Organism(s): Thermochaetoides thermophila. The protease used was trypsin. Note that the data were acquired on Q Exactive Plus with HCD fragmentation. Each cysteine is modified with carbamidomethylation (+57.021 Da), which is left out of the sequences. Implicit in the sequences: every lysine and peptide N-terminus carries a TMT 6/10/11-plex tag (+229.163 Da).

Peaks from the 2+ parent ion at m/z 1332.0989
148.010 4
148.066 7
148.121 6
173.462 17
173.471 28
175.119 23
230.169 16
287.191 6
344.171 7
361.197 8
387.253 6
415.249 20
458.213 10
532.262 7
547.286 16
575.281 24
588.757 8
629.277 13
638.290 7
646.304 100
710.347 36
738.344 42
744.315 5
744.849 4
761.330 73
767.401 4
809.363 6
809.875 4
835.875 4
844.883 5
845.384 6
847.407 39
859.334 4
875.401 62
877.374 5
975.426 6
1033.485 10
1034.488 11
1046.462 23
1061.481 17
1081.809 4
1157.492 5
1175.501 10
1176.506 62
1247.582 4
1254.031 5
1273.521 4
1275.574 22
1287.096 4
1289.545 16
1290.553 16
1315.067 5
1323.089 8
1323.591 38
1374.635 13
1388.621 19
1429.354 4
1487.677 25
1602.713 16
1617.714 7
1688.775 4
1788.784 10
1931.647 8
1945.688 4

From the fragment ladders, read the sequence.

For precursor m/z 1332.0989 and charge 2+: neutral mass 2662.183 Da.

y series, read from the C-terminus, beginning at water plus a proton (19.018):
y1 175.119: +156.101 = R
y2 361.197: +186.078 = W
y4 532.262: +171.065 = possibly G + N (order not shown)
y5 646.304: +114.042 = N
y6 761.330: +115.026 = D
y8 975.426: +214.096 = possibly D + V (order not shown)
y9 1046.462: +71.036 = A
y10 1175.501: +129.039 = E
y11 1289.545: +114.044 = N
y12 1388.621: +99.076 = V
y13 1487.677: +99.056 = V
y14 1602.713: +115.036 = D
y15 1788.784: +186.071 = W
What is left from the last y ion to MH+: 874.41 = a gap that this step does not resolve

Series: b; read from: N-terminus; start: a proton (1.007):
b1 287.191: +286.184 = G with the terminal +229.16
b2 415.249: +128.058 = Q
b3 575.281: +160.032 = C(+57.02)
b4 738.344: +163.063 = Y
b5 875.401: +137.057 = H
b6 1061.481: +186.080 = W
b7 1176.506: +115.025 = D
b8 1275.574: +99.068 = V
b9 1374.635: +99.061 = V
b11 1617.714: +243.079 = possibly D + Q, or E + N (order not shown)

Putting the steps together: GQCYHWDVVNEA[214.096]DN[171.065]WR. This is not a full sequence.

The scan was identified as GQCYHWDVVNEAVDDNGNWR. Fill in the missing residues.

214.096 = VD (calculated 214.095)
171.065 = GN (calculated 171.064)
Calculated mass 2662.182 Da; observed 2662.183 Da.

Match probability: 99%
Identified fragments:
* 175.119 = y(1)
* 361.197 = y(2)
* 532.262 = y(4)
* 646.304 = y(5)
* 761.330 = y(6)
* 975.426 = y(8)
* 1046.462 = y(9)
* 1175.501 = y(10)
* 1289.545 = y(11)
* 1388.621 = y(12)
* 1487.677 = y(13)
* 1602.713 = y(14)
* 1788.784 = y(15)
* 287.191 = b(1)
* 415.249 = b(2)
* 575.281 = b(3)
* 738.344 = b(4)
* 875.401 = b(5)
* 1061.481 = b(6)
* 1176.506 = b(7)
* 1275.574 = b(8)
* 1374.635 = b(9)
* 744.849 = b(10)^2+
* 1617.714 = b(11)
* 809.363 = b(11)^2+
* 1688.775 = b(12)
* 844.883 = b(12)^2+
* 344.171 = y(2)-NH3
* 458.213 = y(3)-NH3
* 629.277 = y(5)-NH3
* 859.334 = y(7)-NH3
* 1157.492 = y(10)-H2O
* 835.875 = b(12)-H2O^2+
* 387.253 = a(2)
* 547.286 = a(3)
* 710.347 = a(4)
* 847.407 = a(5)
* 1033.485 = a(6)
* 1247.582 = a(8)
* 1323.089 = p-H2O^2+
* 1323.591 = p-NH3^2+
* 230.169 = intact tag
* 845.384 = b(12)^2+ iso1
* 1034.488 = a(6) iso1
* 1290.553 = y(11) iso1